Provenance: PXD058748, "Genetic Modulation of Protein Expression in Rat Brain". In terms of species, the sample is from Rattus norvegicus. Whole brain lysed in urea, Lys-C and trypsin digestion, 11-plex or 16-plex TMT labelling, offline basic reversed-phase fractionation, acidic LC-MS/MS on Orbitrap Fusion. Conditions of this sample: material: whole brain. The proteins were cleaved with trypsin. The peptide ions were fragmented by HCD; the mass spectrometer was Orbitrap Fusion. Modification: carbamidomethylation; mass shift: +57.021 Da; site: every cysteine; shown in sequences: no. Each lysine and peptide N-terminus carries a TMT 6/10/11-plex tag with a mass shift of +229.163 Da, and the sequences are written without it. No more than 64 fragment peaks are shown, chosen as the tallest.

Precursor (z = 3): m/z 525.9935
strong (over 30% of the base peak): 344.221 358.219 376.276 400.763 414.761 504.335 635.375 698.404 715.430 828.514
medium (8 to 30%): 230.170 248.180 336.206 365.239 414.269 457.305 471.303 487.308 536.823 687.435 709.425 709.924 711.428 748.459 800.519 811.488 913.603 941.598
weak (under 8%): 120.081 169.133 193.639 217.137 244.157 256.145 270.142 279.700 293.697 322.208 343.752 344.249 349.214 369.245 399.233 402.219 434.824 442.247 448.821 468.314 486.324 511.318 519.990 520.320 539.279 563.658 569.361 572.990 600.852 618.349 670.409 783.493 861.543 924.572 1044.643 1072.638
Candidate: RVTEIIMQK
Conf.: 99%
Alternatives: none
PTMs: only the fixed ones; Precursor mass error: +0.2 ppm; Intensity explained: 69%; Bonds covered: 7 of 8; Precursor neutral mass: 1574.959 Da; Order not shown by the fragments: V2-T3
Annotation: 193.639 b(1)(2+) | 230.170 tag ion | 244.157 y(2)-NH3(2+) | 293.697 b(3)(2+) | 349.214 b(4)-H2O(2+) | 358.219 b(4)(2+) | 376.276 y(1) | 414.761 b(5)(2+) | 468.314 b(2)-NH3 | 471.303 b(6)(2+) | 486.324 y(2)-H2O | 487.308 y(2)-NH3 | 504.335 y(2) | 519.990 precursor-H2O(3+) | 520.320 precursor-NH3(3+) | 536.823 b(7)(2+) | 569.361 b(3)-NH3 | 600.852 b(8)(2+) | 618.349 y(3)-NH3 | 635.375 y(3) | 687.435 a(4) | 698.404 b(4)-NH3 | 715.430 b(4) | 748.459 y(4) | 800.519 a(5) | 811.488 b(5)-NH3 | 828.514 b(5) | 861.543 y(5) | 913.603 a(6) | 924.572 b(6)-NH3 | 941.598 b(6) | 1044.643 a(7) | 1072.638 b(7)